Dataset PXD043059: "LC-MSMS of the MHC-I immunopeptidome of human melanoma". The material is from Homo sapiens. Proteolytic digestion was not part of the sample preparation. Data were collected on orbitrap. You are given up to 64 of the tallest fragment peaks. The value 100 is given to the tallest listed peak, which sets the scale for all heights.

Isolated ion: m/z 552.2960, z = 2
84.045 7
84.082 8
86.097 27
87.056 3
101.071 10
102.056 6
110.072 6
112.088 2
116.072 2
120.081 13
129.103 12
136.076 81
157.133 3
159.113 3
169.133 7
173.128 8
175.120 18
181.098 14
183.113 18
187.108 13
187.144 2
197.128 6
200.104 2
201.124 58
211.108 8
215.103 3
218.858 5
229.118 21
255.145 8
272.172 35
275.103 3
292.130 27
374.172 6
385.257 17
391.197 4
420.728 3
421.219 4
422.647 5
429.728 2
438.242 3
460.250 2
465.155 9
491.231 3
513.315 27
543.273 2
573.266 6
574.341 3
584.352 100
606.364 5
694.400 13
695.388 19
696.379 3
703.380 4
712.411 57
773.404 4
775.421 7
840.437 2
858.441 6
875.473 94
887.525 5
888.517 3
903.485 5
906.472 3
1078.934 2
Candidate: EVYQAQLPR
Assignment confidence: 99%
Molecular formula: C49H78N14O15 | Cleavages seen: 7 of 8 | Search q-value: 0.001 | Protein: Protein fuzzy homolog (FUZ, Q9BT04) | Location: 355-363 | Neutral mass: 1102.577 Da
Peaks accounted for:
84.045 7 immonium E-H2O
84.082 8 ?
86.097 27 immonium L/I
87.056 3 ?
101.071 10 immonium Q
102.056 6 a1
110.072 6 ?
112.088 2 immonium R-NH3
116.072 2 ?
120.081 13 ?
129.103 12 ?
136.076 81 immonium Y
157.133 3 ?
159.113 3 ?
169.133 7 ?
173.128 8 ?
175.120 18 y1
181.098 14 ?
183.113 18 ?
187.108 13 ?
187.144 2 ?
197.128 6 ?
200.104 2 internal QA
201.124 58 a2
211.108 8 b2-H2O
215.103 3 ?
218.858 5 ?
229.118 21 b2
255.145 8 y2-NH3
272.172 35 y2
275.103 3 ?
292.130 27 internal YQ
374.172 6 b3-H2O
385.257 17 y3
391.197 4 internal VYQ
420.728 3 ?
421.219 4 ?
422.647 5 ?
429.728 2 y7-NH3^2
438.242 3 y7^2
460.250 2 ?
465.155 9 ?
491.231 3 ?
513.315 27 y4
543.273 2 ?
573.266 6 b5-H2O
574.341 3 ?
584.352 100 y5
606.364 5 ?
694.400 13 ?
695.388 19 y6-NH3
696.379 3 ?
703.380 4 ?
712.411 57 y6
773.404 4 ?
775.421 7 ?
840.437 2 ?
858.441 6 y7-NH3
875.473 94 y7
887.525 5 ?
888.517 3 ?
903.485 5 ?
906.472 3 ?
1078.934 2 ?